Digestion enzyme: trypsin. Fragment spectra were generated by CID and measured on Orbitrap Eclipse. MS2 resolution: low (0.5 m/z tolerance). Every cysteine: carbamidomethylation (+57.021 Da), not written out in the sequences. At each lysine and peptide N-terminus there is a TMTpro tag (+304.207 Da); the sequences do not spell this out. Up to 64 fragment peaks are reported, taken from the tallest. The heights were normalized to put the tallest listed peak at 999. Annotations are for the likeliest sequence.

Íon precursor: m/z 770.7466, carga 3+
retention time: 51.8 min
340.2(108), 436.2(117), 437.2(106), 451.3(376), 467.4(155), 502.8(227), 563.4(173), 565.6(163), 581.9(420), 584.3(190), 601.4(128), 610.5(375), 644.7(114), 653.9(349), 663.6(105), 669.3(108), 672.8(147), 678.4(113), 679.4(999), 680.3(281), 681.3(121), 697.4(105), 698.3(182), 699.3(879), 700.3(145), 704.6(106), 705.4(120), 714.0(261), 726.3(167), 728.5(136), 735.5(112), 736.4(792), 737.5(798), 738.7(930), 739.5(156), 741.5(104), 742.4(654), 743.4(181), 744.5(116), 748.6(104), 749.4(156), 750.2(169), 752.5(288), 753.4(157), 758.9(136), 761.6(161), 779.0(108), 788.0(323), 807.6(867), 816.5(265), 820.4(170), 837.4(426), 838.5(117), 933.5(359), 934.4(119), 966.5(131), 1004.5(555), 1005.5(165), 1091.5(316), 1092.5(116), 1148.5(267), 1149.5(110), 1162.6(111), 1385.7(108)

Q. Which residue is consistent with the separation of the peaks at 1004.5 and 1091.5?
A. With a residue mass of 87.0, serine (S) matches the gap of 87.0.

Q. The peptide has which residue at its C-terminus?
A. The residue is lysine (K).

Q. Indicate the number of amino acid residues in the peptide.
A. Residue count: 18.

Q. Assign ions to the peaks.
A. y3++ (340.2) | y1 (451.3) | y8++ (581.9) | y9-H2O++ (601.4) | y9++ (610.5) | y10++ (653.9) | b12++ (672.8) | y3 (679.4) | y3 M+1 (680.3) | b13-H2O++ (728.5) | y4 (736.4) | b13++ (737.5) | b5 (749.4) | b14-H2O++ (779.0) | b14++ (788.0) | b15-H2O++ (807.6) | b15++ (816.5) | b6 (820.4) | y5 (837.4) | y5 M+1 (838.5) | b7 (933.5) | b7 M+1 (934.4) | y6 (966.5) | b8 (1004.5) | b8 M+1 (1005.5) | b9 (1091.5) | b9 M+1 (1092.5) | b10 (1148.5) | b10 M+1 (1149.5) | y8 (1162.6)

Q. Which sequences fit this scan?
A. SGQGDALASGPVETGPMK
Confidence: 0.99

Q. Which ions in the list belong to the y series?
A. y1, y3, y4, y5, y6, y8, y9 and y10.

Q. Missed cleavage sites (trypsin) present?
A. Count: 0.

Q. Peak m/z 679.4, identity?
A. The peak at m/z 679.4 comes from y3, that is, the last 3 residues (PMK), charge 1+.